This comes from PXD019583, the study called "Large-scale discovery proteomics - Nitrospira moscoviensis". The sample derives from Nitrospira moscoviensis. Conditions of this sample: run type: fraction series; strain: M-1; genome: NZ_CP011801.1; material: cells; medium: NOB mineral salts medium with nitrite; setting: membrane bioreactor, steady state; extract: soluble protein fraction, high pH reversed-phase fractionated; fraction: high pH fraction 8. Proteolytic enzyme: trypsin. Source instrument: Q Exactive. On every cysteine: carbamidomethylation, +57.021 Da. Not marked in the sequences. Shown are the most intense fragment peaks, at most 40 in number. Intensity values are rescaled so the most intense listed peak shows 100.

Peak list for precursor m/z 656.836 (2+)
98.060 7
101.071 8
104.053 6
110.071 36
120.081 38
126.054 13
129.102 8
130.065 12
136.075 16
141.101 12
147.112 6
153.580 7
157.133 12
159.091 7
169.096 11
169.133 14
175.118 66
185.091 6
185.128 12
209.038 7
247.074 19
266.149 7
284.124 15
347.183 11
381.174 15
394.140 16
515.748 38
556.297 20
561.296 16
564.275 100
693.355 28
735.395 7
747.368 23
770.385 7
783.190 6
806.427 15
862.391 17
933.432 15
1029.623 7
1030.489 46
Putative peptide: IAPPADWTAVDR via the M+1 peak, probability 0.90; or MDFLLHHMLR, probability 0.05
The evidence is split between these peptides.
Modified residues: none
Calculated mass: 1310.6619 Da
Intensity explained: 54%
Backbone bonds with an ion: 6 of 11
Neutral mass: 1311.657 Da (M+1 peak)
Peaks accounted for (first sequence):
y1 +R: 175.118
y5: 561.296
y6 +W: 747.368
y8 +AD: 933.432
y9 +P: 1030.489
y9++: 515.748
y10++ +P: 564.275
b2 +IA: 185.128
a2: 157.133
int AP-CO: 141.101
int AP: 169.096
int APP: 266.149
int PAD: 284.124
int PPAD: 381.174
W immonium: 159.091